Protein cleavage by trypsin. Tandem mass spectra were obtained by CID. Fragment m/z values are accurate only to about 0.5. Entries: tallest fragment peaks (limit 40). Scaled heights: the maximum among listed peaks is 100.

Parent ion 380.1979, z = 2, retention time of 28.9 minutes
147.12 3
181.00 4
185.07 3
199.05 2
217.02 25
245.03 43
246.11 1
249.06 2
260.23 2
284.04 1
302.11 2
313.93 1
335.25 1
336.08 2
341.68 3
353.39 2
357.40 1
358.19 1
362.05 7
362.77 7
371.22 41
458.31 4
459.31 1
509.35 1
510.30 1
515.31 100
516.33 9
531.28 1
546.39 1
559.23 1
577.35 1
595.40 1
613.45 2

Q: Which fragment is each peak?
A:
m/z 147.12: y1
m/z 217.02: a2
m/z 245.03: b2
m/z 302.11: b3
m/z 371.22: parent-H2O^2
m/z 458.31: y4
m/z 459.31: y4 M+1
m/z 515.31: y5
m/z 516.33: y5 M+1
m/z 613.45: b6

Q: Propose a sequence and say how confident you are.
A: DEGPTLK (90%)

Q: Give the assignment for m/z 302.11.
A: The ion observed at m/z 302.11 is b3. It represents the first 3 residues (DEG), charge 1+.

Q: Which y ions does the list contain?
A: y1, y4 and y5.